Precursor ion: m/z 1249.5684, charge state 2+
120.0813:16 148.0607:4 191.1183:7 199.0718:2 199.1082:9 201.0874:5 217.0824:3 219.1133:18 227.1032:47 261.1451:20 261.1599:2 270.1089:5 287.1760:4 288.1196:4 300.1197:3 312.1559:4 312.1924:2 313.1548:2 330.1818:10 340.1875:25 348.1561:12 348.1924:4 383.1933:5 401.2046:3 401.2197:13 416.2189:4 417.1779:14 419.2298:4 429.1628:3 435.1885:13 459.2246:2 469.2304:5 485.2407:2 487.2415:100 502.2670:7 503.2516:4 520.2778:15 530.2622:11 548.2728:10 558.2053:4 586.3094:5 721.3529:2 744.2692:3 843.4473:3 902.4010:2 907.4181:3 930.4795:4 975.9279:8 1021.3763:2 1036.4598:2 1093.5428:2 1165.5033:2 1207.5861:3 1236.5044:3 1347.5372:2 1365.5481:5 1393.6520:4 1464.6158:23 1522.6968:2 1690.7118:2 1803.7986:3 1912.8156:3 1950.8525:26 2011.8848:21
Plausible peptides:
- FAESLPSDEEGENYSKEVPEIE (near certain)
PTMs: none
Calculated mass: 2497.1020 Da
Mass error: +8.1 ppm
Bond coverage: 14 of 21
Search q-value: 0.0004
Source protein: Proenkephalin-A (Penk, P22005)
Residues: 238-259
Ion assignments: 487.2415 y4; 227.1032 internal-PE; 1950.8525 y17; 340.1875 internal-PEI; 2011.8848 b18; 261.1451 y2; 219.1133 b2; 120.0813 immonium F; 520.2778 a5; 417.1779 b4-H2O; 435.1885 b4; 348.1561 b3; 530.2622 b5-H2O; 548.2728 b5; 199.1082 internal-PE-CO; 975.9279 y17++; 191.1183 a2; 270.1089 internal-AES-H2O; 469.2304 y4-H2O; 201.0874 internal-AE; 586.3094 y5; 288.1196 internal-AES; 558.2053 internal-PSDEE; 148.0607 y1; 930.4795 y8; 1393.6520 y12; 1912.8156 b17; 843.4473 y7; 217.0824 internal-ES; 401.2046 internal-AESL; 429.1628 internal-PSDE; 300.1197 internal-PSD; 1207.5861 y10; 199.0718 internal-ES-H2O; 1522.6968 y13; 1093.5428 y9

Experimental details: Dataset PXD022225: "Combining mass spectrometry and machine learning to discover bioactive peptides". Species of origin: Mus musculus. Sample conditions: material: brain; strain: C57BL/KS; genotype: Lepr db/+; health: lean control; time: age 15 weeks. These are peptides measured without any protease digest. Fragmented by HCD.